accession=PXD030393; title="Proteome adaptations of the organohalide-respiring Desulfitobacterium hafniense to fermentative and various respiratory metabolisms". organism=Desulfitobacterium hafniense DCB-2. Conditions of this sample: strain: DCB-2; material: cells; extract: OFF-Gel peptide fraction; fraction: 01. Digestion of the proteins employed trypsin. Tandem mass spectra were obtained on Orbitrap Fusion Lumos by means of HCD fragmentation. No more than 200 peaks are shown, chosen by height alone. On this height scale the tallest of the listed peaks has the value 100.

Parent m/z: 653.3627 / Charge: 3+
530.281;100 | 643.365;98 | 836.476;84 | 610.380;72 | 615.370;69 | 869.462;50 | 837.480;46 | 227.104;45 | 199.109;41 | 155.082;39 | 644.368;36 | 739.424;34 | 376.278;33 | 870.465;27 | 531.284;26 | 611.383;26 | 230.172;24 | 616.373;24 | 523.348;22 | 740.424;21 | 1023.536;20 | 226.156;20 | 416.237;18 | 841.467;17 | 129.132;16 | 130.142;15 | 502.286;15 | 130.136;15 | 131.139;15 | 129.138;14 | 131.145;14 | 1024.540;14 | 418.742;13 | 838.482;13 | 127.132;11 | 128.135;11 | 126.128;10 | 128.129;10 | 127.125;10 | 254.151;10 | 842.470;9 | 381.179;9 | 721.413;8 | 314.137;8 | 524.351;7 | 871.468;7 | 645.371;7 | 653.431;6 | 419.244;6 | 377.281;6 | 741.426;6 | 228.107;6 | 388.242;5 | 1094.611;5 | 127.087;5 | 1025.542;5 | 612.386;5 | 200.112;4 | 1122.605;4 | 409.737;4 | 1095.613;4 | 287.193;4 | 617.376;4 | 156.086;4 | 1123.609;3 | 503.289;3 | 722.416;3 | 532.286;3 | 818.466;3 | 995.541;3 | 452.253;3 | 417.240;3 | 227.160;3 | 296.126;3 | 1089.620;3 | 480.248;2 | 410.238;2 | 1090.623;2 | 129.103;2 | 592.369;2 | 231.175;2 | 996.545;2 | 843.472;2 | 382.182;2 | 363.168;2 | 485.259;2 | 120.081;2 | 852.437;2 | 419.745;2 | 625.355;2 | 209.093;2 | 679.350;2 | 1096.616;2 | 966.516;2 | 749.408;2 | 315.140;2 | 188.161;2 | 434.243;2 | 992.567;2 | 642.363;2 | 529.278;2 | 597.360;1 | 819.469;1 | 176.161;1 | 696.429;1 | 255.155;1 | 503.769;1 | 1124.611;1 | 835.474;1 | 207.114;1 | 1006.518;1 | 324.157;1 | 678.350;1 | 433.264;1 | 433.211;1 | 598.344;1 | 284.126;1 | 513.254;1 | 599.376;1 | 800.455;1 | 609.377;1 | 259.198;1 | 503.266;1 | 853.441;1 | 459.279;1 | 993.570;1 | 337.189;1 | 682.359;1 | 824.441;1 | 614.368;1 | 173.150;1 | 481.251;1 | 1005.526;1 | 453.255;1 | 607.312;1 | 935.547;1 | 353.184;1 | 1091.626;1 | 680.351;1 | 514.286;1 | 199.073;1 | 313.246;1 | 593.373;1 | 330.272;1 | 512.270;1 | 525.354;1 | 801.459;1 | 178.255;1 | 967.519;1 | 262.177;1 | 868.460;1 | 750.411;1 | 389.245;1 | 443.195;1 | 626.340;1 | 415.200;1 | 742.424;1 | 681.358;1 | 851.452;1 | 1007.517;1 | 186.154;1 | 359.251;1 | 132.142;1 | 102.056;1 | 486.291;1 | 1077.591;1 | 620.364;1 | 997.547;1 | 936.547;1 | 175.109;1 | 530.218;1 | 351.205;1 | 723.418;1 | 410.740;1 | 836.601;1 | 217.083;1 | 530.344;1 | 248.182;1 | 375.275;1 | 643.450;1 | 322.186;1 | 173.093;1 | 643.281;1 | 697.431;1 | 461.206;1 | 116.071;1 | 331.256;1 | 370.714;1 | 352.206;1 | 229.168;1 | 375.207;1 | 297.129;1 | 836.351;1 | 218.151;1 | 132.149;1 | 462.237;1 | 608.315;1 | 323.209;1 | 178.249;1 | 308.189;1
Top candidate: (tmt)-GENIPEPGVPESFK(tmt)
Certainty: very strong
PTMs: a TMT 6/10/11-plex tag on the N-terminus and a TMT 6/10/11-plex tag on K14
Formula: C83[13C]8H142N18[15N]2O27
Theoretical neutral mass: 1957.0562 Da
Precursor error: +5.1 ppm
Intensity explained: 93%
Bonds covered: 12 of 13
From protein: DNA-directed RNA polymerase subunit beta (rpoB, B8G1V8)
Protein positions: 1018-1031
Neutral mass: 1957.066 Da
Peak identities:
530.281  b3
643.365  b4
836.476  y5
610.380  y3
615.370  a4
869.462  b6
837.480  y5 13C
227.104  internal-PE
199.109  internal-PE-CO
155.082  internal-PG
644.368  b4 13C
739.424  y4
376.278  y1
870.465  b6 13C
531.284  b3 13C
611.383  y3 13C
230.172  cleaved tag
616.373  a4 13C
523.348  y2
740.424  y4 13C
1023.536  b8
416.237  b2
841.467  a6
129.132  tag reporter
130.142  tag reporter
502.286  a3
130.136  tag reporter
131.139  tag reporter
129.138  tag reporter
131.145  tag reporter
1024.540  b8 13C
418.742  y5²⁺
838.482  y5 13C2
127.132  tag reporter
128.135  tag reporter
126.128  tag reporter
128.129  tag reporter
127.125  tag reporter
254.151  internal-PGV
842.470  a6 13C
381.179  internal-PEPG
721.413  y4-H2O
314.137  internal-PES
524.351  y2 13C
871.468  b6 13C2
645.371  b4 13C2
419.244  y5²⁺ 13C
377.281  y1 13C
741.426  y4 13C2
228.107  internal-PE 13C
388.242  a2
1094.611  a9
127.087  internal-PG-CO
1025.542  b8 13C2
612.386  y3 13C2
200.112  internal-PE-CO 13C
1122.605  b9
409.737  y5-H2O²⁺
1095.613  a9 13C
287.193  b1
617.376  a4 13C2
156.086  internal-PG 13C
1123.609  b9 13C
503.289  a3 13C
722.416  y4-H2O 13C
532.286  b3 13C2
818.466  y5-H2O
995.541  a8
417.240  b2 13C
296.126  internal-PES-H2O
1089.620  y8
480.248  internal-PEPGV
410.238  y5-H2O²⁺ 13C
1090.623  y8 13C
592.369  y3-H2O
231.175  cleaved tag 13C
996.545  a8 13C
843.472  a6 13C2
382.182  internal-PEPG 13C
120.081  immonium F
852.437  b6-NH3
419.745  y5²⁺ 13C2
625.355  b4-H2O
209.093  internal-PE-H2O
1096.616  a9 13C2
966.516  b7
315.140  internal-PES 13C
992.567  y7
819.469  y5-H2O 13C
255.155  internal-PGV 13C
1124.611  b9 13C2
1006.518  b8-NH3
324.157  internal-PEP
284.126  internal-EPG
513.254  b3-NH3
259.198  a1
853.441  b6-NH3 13C
993.570  y7 13C
481.251  internal-PEPGV 13C
1005.526  b8-H2O
935.547  y6
1091.626  y8 13C2
199.073  internal-ES-H2O
593.373  y3-H2O 13C
512.270  b3-H2O
525.354  y2 13C2
967.519  b7 13C
262.177  y2²⁺
389.245  a2 13C
626.340  b4-NH3
742.424  y4 13C3
851.452  b6-H2O
1007.517  b8-NH3 13C
359.251  y1-NH3
132.142  tag reporter 13C
102.056  immonium E
997.547  a8 13C2
936.547  y6 13C
351.205  internal-PGVP
723.418  y4-H2O 13C2
410.740  y5-H2O²⁺ 13C2
217.083  internal-ES
461.206  internal-PESF
297.129  internal-PES-H2O 13C
132.149  tag reporter 13C